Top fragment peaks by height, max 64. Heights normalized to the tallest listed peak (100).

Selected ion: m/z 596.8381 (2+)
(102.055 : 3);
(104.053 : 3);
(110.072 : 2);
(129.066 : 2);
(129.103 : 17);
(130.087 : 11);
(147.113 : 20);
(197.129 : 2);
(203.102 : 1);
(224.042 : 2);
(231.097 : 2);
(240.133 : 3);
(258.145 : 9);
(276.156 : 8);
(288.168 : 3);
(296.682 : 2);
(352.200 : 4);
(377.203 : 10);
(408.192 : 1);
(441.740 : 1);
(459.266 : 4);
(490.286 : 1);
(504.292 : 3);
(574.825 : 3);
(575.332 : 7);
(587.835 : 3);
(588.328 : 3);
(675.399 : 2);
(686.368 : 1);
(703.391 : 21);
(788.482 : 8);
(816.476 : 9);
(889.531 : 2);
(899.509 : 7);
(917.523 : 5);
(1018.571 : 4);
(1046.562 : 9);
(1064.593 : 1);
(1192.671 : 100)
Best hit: RVTFAQITEK [99%]
Modifications: none | Elemental formula: C53H89N15O16 | Monoisotopic mass: 1191.6612 Da | Cleavages seen: 6 of 9 | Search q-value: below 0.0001 | Protein match: HTH-type transcriptional regulator MhqR (mhqR, O31672) | Residues: 88-97 | Taxon: Bacillus subtilis | Neutral mass: 1191.662 Da | Residues whose order the peaks leave open: R1-F4
Annotated peaks: 147.113 [y1], 276.156 [y2], 377.203 [y3], 490.286 [y4], 504.292 [b4], 575.332 [b5], 288.168 [b5^2], 703.391 [b6], 352.200 [b6^2], 816.476 [b7], 917.523 [b8], 459.266 [b8^2], 1046.562 [b9], 129.103 [y1-H2O], 130.087 [y1-NH3], 258.145 [y2-H2O], 1018.571 [y9-H2O], 686.368 [b6-NH3], 899.509 [b8-H2O], 675.399 [a6], 788.482 [a7], 889.531 [a8], 587.835 [p-H2O^2], 588.328 [p-NH3^2], 1192.671 [p], 203.102 [internal TE-CO], 231.097 [internal TE], 102.055 [immonium E]

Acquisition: Sample origin: Bacillus subtilis subsp. subtilis str. 168. Sample details: strain: 168. Enzyme used for proteolysis: trypsin. Instrument | Q Exactive.